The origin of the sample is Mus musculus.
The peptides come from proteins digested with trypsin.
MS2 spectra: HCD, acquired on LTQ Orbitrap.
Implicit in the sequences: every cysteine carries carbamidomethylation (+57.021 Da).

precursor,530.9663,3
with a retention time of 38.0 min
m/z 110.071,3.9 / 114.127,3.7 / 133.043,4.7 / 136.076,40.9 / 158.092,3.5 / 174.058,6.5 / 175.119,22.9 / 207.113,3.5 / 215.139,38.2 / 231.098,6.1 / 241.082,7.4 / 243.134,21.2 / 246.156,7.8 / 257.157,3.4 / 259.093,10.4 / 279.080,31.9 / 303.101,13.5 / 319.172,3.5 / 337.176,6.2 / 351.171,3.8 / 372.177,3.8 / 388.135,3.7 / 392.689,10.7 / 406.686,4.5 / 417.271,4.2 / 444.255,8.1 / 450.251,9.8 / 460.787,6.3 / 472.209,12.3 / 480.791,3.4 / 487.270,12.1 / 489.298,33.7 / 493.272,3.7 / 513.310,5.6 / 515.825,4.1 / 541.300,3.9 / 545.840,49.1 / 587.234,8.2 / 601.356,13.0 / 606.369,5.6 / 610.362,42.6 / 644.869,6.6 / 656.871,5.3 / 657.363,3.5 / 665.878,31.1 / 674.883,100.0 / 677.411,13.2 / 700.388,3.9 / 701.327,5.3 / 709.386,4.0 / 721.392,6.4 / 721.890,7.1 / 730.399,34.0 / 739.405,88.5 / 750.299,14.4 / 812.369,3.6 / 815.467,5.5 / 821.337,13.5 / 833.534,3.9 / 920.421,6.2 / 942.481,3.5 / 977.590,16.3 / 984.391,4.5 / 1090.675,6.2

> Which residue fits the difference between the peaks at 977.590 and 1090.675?
A residue mass of 113.084, that of leucine or isoleucine (L/I), matches the observed gap of 113.085.

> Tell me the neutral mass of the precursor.
1589.877 Da, from (m/z − 1.00728) × 3.

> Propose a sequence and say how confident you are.
IEEELGSK(me2)AK(me2)FAGR (prob. 0.90)

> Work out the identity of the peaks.
158.09: y1-NH3
175.12: y1
215.14: a2
231.10: int(EE-CO)
241.08: int(EE-H2O)
243.13: b2
259.09: int(EE)
372.18: b3
388.14: int(EEE)
417.27: y7^2
450.25: y4
460.79: y8^2
489.30: y9^2
493.27: y13^3
545.84: y10^2
601.36: y11-H2O^2
606.37: y5
610.36: y11^2
665.88: y12-H2O^2
674.88: y12^2
677.41: y6
730.40: y13-H2O^2
739.41: y13^2
833.53: y7
977.59: y9
1090.68: y10